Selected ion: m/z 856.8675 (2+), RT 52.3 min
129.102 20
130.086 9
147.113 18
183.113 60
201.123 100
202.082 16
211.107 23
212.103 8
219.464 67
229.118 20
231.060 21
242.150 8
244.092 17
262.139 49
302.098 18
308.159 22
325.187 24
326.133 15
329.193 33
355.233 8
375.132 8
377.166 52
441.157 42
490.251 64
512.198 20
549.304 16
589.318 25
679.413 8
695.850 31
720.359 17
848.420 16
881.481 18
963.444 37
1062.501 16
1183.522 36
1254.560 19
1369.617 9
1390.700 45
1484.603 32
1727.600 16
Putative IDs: unknown

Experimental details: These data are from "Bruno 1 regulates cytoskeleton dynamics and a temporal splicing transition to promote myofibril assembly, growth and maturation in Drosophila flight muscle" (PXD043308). Source organism: Drosophila melanogaster. Experimental condition: material: flight muscle. Cleaved with trypsin. Data were collected with HCD fragmentation on Q Exactive HF.